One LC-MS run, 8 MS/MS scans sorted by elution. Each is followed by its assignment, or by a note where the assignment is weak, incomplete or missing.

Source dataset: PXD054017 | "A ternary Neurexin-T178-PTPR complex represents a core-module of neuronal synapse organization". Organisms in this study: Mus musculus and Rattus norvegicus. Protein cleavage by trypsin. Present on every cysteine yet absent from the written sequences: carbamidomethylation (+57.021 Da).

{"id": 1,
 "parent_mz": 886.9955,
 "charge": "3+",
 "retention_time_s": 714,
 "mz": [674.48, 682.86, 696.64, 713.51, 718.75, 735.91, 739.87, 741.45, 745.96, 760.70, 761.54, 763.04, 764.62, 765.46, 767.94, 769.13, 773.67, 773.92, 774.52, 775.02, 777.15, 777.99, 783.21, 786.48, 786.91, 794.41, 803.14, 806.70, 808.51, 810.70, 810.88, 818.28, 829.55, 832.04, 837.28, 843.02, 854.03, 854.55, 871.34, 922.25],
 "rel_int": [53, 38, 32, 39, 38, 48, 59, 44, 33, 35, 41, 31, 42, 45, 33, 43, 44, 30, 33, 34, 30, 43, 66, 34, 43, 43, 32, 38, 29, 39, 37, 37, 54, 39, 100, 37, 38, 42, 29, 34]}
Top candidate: unassigned
Precursor neutral mass: 2657.965 Da

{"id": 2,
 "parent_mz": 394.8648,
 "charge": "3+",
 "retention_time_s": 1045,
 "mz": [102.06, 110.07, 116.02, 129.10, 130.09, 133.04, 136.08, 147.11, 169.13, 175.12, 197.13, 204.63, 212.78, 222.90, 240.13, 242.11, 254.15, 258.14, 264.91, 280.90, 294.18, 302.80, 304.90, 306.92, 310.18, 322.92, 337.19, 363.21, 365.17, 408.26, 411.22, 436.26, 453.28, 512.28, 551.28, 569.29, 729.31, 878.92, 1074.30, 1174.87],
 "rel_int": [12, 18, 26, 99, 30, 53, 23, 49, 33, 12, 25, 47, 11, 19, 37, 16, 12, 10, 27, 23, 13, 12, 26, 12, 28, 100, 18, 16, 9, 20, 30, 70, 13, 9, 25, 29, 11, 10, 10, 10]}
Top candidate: EKPVCGTTYK
Certainty: firm, 99%
Mods: only the fixed ones
Elemental formula: C51H83N13O17S
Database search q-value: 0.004
Precursor neutral mass: 1181.573 Da
Peak annotations:
| m/z | ion |
|---|---|
| 102.06 | a1 |
| 129.10 | y1-H2O |
| 130.09 | y1-NH3 |
| 133.04 | imm(C(cam)) |
| 136.08 | imm(Y) |
| 147.11 | y1 |
| 240.13 | b2-H2O |
| 258.14 | b2 |
| 310.18 | y2 |
| 337.19 | b3-H2O |
| 365.17 | y6++ |
| 411.22 | y3 |
| 436.26 | b4-H2O |
| 512.28 | y4 |
| 551.28 | y5-H2O |
| 569.29 | y5 |
| 729.31 | y6 |

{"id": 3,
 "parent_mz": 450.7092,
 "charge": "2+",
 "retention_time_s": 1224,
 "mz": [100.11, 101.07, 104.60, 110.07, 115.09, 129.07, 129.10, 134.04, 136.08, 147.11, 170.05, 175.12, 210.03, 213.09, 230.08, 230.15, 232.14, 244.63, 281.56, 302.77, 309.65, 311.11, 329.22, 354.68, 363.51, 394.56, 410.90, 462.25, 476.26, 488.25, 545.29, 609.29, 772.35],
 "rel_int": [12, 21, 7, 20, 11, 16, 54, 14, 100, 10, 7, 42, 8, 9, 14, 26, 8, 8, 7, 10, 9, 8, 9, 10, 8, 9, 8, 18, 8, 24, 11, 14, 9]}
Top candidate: unassigned
Precursor neutral mass: 899.404 Da

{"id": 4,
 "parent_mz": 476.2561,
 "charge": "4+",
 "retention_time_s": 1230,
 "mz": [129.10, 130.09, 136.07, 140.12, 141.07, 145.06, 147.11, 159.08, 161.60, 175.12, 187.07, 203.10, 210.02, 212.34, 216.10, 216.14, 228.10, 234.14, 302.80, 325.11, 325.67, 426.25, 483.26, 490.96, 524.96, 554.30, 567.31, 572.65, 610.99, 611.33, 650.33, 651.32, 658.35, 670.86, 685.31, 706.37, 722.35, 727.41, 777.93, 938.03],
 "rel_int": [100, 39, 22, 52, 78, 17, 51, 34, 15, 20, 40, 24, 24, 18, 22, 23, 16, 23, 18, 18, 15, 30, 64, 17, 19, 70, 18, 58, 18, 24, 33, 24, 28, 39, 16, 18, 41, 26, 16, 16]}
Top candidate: unassigned
Precursor neutral mass: 1900.995 Da

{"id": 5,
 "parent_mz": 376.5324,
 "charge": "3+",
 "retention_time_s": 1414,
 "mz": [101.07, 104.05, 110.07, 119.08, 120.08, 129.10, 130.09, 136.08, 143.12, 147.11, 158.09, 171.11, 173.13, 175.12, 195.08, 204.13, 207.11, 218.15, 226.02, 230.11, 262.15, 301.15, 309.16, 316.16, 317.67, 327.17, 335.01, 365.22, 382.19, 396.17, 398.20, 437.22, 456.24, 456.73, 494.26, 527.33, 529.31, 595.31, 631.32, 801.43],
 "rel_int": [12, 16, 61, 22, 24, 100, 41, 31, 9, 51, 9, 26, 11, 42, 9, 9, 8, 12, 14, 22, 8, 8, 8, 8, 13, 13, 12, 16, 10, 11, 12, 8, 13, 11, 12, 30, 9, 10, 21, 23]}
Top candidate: none found
Precursor neutral mass: 1126.575 Da

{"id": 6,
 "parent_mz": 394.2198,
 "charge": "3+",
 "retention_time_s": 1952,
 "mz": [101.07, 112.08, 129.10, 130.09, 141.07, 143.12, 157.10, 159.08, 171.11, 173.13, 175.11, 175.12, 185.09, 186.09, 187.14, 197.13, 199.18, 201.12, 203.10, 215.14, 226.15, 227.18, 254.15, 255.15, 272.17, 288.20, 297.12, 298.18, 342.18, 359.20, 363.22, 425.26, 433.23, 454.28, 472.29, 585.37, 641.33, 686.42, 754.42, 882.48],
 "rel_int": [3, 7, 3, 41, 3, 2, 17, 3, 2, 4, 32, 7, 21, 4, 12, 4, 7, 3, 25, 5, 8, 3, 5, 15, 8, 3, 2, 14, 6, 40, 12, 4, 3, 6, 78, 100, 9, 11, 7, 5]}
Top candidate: LGQQLSEHLR
Certainty: good, 90%
Mods: none
Elemental formula: C50H85N17O16
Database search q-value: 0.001
Organism: Rattus norvegicus
Precursor neutral mass: 1179.638 Da
Peak annotations:
| m/z | ion |
|---|---|
| 101.07 | imm(Q) |
| 143.12 | a2 |
| 171.11 | b2 |
| 175.12 | y1 |
| 288.20 | y2 |
| 425.26 | y3 |
| 433.23 | y7-NH3++ |
| 641.33 | y5 |
| 754.42 | y6 |
| 882.48 | y7 |
Further peaks fit a co-eluting peptide: TTLLSPR, 2+, precursor 394.24. Ions: b2 203.10, y2 272.17, y3 359.20, y4 472.29, y5 585.37, y6 686.42

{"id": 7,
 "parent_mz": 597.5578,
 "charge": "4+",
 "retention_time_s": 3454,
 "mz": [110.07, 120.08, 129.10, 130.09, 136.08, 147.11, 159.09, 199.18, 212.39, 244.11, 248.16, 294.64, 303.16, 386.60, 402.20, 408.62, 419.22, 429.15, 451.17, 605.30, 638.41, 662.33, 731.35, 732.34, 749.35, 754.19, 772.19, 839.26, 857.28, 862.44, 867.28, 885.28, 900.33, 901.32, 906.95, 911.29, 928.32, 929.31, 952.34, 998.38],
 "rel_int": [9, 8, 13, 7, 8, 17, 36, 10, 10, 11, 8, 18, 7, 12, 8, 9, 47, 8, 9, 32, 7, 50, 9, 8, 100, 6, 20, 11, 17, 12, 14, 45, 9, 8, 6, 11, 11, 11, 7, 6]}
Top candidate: no reliable match
Precursor neutral mass: 2386.202 Da

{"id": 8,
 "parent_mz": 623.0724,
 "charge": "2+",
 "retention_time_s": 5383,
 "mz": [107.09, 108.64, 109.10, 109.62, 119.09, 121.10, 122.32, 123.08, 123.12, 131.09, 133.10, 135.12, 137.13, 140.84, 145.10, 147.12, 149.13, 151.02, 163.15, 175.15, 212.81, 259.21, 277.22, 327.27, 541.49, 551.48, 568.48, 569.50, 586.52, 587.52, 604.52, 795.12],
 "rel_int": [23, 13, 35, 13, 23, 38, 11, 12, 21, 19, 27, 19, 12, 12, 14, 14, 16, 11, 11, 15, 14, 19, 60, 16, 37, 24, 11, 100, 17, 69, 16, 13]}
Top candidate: not identified
Precursor neutral mass: 1244.130 Da